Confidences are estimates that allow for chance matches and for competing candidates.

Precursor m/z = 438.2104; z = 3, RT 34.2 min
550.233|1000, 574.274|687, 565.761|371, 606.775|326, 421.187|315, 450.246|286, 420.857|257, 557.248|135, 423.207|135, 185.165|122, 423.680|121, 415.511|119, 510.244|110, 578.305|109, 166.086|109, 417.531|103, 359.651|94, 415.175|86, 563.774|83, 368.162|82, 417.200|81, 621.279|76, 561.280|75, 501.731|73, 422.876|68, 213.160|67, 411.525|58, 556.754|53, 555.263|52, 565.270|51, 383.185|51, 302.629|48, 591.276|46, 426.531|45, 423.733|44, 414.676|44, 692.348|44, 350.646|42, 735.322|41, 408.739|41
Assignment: WRYDNQRQF [very strong, 99%]
Elemental formula: C59H81N19O16 | Calculated mass: 1311.6109 Da | Bond coverage: 6 of 8 | Protein: Neutrophil collagenase (MMP8, P22894) | Stretches of unproven order: R2-D4
Explained peaks:
ion	m/z
y1	166.086
b4-NH3(2+)	302.629
b5-NH3(2+)	359.651
b5(2+)	368.162
b6-NH3(2+)	423.680
y3	450.246
b7-NH3(2+)	501.731
b7(2+)	510.244
y8-NH3(2+)	555.263
y4-NH3	561.280
y8(2+)	563.774
b8-H2O(2+)	565.270
b8-NH3(2+)	565.761
b8(2+)	574.274
y4	578.305
b4	621.279
y5	692.348
b5	735.322

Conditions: Species: Homo sapiens. Sample details: material: CD34-enriched hematopoietic progenitor cells from mobilized blood; clinical group: benign (no hematological malignancy); extract: HLA class I peptides (W6/32 immunoaffinity); method: nano-LC-MS/MS, Orbitrap Fusion Lumos, CID, positive. The workflow contained no protease digestion step. Fragmentation was done with CID.